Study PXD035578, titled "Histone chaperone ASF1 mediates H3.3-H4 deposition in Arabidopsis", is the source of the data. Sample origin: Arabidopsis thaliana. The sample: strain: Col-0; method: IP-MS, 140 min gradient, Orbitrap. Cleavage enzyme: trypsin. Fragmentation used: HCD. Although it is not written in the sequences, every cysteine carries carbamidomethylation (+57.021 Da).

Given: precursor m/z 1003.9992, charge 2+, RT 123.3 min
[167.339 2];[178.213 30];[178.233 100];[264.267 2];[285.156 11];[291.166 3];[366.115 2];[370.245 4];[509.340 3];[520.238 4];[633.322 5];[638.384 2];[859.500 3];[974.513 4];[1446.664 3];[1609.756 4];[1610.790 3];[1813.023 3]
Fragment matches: 291.166: y3 +GSK, 520.238: y5 +ND, 633.322: y6 +L, 859.500: y8 +LL, 974.513: y9 +D, 1609.756: y14, 285.156: b3 +LGN
Shortlist: {"LGNIYDEEVDLLLNDGSK": "90%"}
Formula: C87H139N21O33; Calculated mass: 2005.9844 Da; Mass error: -0.3 ppm; Share of listed intensity explained: 18%; Cleavages seen: 7 of 17; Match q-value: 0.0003; Precursor neutral mass: 2005.984 Da; Stretches of unproven order: L1-N3, Y5-V9, N14-D15, G16-K18